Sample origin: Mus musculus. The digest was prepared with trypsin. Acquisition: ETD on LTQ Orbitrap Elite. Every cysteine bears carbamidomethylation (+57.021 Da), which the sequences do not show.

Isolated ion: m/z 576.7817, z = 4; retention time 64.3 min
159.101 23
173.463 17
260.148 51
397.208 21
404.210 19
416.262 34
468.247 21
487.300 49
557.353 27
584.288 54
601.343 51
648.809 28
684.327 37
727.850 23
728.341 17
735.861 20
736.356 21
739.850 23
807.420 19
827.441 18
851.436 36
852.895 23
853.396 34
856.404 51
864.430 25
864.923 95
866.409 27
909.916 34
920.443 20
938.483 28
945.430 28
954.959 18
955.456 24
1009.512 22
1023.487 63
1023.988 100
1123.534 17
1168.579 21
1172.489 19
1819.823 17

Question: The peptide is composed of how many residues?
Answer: 20 amino acid residues.

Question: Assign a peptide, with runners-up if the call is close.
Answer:
- IERANSYSAEEPNVPYAHTR [0.99]

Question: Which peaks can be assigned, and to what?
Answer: 1023.988 (c(18)++ M+1), 1023.487 (c(18)++), 584.288 (z(10)++), 601.343 (c(5)), 260.148 (z(2)), 487.300 (c(4)), 684.327 (z(12)++), 851.436 (c(7)), 416.262 (c(3)), 909.916 (z(16)++), 853.396 (z(15)++ M+1), 648.809 (z(11)++), 945.430 (z(17)++), 938.483 (c(8)), 955.456 (c(17)++ M+1), 852.895 (z(15)++), 159.101 (z(1)), 739.850 (c(13)++), 727.850 (z(13)++), 1009.512 (c(9)), 397.208 (z(3)), 1168.579 (z(10)+H), 468.247 (z(4)), 827.441 (z(7)), 954.959 (c(17)++), 1819.823 (z(16)+H)

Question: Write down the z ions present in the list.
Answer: z1, z2, z3, z4, z7, z10, z11, z12, z13, z15, z16 and z17.

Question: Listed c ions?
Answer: c3, c4, c5, c7, c8, c9, c13, c17 and c18.